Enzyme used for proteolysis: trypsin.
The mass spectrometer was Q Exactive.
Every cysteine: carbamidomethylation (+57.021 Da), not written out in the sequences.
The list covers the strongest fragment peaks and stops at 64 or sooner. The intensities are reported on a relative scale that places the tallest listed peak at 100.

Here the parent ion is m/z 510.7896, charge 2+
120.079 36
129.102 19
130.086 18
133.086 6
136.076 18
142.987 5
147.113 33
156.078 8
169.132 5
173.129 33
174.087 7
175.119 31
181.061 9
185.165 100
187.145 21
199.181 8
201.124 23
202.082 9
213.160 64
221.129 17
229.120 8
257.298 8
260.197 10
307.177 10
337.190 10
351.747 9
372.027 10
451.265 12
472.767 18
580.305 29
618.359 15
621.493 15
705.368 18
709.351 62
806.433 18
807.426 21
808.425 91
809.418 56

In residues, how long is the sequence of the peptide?
Residue count: 8.

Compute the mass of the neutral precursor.
The expression (m/z − 1.00728) × 2 evaluates to 1019.565 Da.

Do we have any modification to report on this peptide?
None to report.

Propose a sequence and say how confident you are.
- VLVEELYR, probability 0.98

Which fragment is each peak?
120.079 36 ?
129.102 19 ?
130.086 18 ?
133.086 6 ?
136.076 18 immonium Y
142.987 5 ?
147.113 33 ?
156.078 8 ?
169.132 5 ?
173.129 33 ?
174.087 7 ?
175.119 31 y1+
181.061 9 ?
185.165 100 a2+
187.145 21 ?
199.181 8 ?
201.124 23 int(VE-CO)
202.082 9 ?
213.160 64 b2+
221.129 17 ?
229.120 8 int(VE)
257.298 8 ?
260.197 10 ?
307.177 10 ?
337.190 10 ?
351.747 9 ?
372.027 10 ?
451.265 12 y3+
472.767 18 ?
580.305 29 y4+
618.359 15 ?
621.493 15 ?
705.368 18 ?
709.351 62 y5+
806.433 18 ?
807.426 21 ?
808.425 91 y6+
809.418 56 ?

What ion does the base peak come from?
At m/z 185.165: a2+, corresponding to the first 2 residues (VL), charge 1+, minus CO.

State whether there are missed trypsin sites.
The peptide contains none.

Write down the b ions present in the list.
b2.

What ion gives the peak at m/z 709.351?
It is y5+ at m/z 709.351: the last 5 residues (EELYR), charge 1+.